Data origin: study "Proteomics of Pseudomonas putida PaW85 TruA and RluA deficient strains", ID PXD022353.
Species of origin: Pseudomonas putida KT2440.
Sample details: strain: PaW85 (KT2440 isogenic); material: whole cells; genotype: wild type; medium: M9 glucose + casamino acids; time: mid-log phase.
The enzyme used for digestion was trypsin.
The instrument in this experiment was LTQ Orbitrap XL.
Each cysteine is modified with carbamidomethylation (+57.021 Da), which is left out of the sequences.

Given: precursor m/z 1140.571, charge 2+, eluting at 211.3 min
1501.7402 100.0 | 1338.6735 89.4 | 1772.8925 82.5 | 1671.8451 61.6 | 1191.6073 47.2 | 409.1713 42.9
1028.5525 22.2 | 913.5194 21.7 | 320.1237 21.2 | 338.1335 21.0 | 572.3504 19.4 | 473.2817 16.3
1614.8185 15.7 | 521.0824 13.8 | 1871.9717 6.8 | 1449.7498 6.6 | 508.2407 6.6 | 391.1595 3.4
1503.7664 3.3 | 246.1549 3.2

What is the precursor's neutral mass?
Computed: 2279.127 Da. Method: (m/z − 1.00728) × 2.

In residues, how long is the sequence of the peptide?
The peptide is 20 residues long.

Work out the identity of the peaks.
| m/z | ion |
|---|---|
| 246.15 | y2 +AR |
| 473.28 | y4 +NL |
| 572.35 | y5 +V |
| 913.52 | y8 +NQV |
| 1028.55 | y9 +D |
| 1191.61 | y10 +Y |
| 1338.67 | y11 +F |
| 1501.74 | y12 +Y |
| 1614.82 | y13 +L |
| 1671.85 | y14 +G |
| 1772.89 | y15 +T |
| 1871.97 | y16 +V |
| 338.13 | b3 +SSY |
| 409.17 | b4 +A |
| 508.24 | b5 +V |
| 320.12 | b3-H2O |
| 391.16 | b4-H2O |

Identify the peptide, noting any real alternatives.
SSYAVTGLYFYDNQVVNLAR (confidence 99%)

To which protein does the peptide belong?
Glucose-1-phosphate thymidylyltransferase (rfbA, Q88LZ3), residues 168 to 187.

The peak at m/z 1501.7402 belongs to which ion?
Ion: y12. m/z: 1501.7402. Corresponds to the last 12 residues (YFYDNQVVNLAR), charge 1+.

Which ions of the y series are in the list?
y2, y4, y5, y8, y9, y10, y11, y12, y13, y14, y15 and y16.

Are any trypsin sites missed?
Zero.